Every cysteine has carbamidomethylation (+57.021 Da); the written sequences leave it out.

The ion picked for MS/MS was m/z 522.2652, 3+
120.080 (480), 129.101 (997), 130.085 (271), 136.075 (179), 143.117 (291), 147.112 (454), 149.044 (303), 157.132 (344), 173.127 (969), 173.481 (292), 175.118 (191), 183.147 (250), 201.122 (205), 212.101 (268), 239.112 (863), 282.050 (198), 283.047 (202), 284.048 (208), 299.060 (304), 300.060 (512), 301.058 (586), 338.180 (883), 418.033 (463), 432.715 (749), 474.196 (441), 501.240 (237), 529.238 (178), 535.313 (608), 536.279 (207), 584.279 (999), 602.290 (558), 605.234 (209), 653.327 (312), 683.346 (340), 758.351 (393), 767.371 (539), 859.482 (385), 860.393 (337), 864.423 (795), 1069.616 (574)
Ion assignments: 147.11 -> y(1) +K | 653.33 -> y(5) | 767.37 -> y(6) +N | 864.42 -> y(7) +P | 432.72 -> y(7)^2 | 239.11 -> b(2) +TH | 338.18 -> b(3) +V | 501.24 -> b(4) +Y | 602.29 -> b(5) +T | 129.10 -> y(1)-H2O | 130.09 -> y(1)-NH3 | 584.28 -> b(5)-H2O | 683.35 -> b(6)-H2O | 173.13 -> internal-TV-CO | 201.12 -> internal-TV | 212.10 -> internal-PN | 474.20 -> internal-PNFD | 605.23 -> internal-PNFDM | 120.08 -> immonium F | 136.08 -> immonium Y
Proposed peptide: THVYTVPNFDMIK, 99%
Chemical formula: C72H109N17O20S
Monoisotopic mass: 1563.7755 Da
Cleavages seen: 8 of 12
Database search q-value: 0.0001
Precursor neutral mass: 1563.774 Da
Order taken from the database: T1-H2, F9-I12

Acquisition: The specimen is from Labeo rohita. Experimental condition: material: intestine tissue; treatment: vehicle (PBS injection); time: 48 hours post infection. The enzyme used for digestion was trypsin. Fragmentation was carried out by HCD, with Orbitrap Fusion as the instrument.